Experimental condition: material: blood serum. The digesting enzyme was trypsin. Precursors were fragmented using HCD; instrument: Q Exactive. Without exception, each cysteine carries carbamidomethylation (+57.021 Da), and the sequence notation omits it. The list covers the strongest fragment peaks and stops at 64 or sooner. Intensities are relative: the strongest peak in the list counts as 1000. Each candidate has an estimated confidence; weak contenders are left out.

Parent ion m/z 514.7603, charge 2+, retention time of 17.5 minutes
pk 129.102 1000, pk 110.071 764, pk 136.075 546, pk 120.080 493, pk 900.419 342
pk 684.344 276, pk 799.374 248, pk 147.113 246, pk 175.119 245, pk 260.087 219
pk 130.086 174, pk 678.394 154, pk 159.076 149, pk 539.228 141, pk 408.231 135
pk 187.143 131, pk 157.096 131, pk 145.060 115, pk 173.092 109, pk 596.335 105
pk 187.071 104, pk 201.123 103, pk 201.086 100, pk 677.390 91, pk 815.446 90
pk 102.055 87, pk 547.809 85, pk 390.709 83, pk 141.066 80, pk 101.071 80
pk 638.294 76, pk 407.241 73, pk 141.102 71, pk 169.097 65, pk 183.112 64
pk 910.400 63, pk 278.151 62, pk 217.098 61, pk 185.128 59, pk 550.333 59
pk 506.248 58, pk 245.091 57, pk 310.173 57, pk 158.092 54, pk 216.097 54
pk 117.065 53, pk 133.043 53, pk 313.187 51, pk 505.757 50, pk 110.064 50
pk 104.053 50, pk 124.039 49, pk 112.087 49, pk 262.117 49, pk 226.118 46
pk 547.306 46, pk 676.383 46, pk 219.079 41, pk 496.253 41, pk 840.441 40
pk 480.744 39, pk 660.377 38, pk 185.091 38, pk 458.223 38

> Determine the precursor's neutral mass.
Multiplying (m/z − 1.00728) by 2 gives a neutral mass of 1027.506 Da.

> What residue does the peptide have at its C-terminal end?
R (arginine).

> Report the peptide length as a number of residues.
8 residues long.

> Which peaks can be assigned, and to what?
{"y(1)": 175.119, "y(5)": 684.344, "y(6)": 799.374, "y(7)": 900.419, "y(1)-NH3": 158.092, "precursor-H2O++": 505.757, "precursor-NH3++": 506.248, "immonium Q": 101.071, "immonium R-NH3": 112.087, "immonium F": 120.080}

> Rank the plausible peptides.
KTDSQFFR
Confidence: confident, 99%

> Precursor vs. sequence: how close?
Calculated m/z 514.7616 implies an error of -2.6 ppm.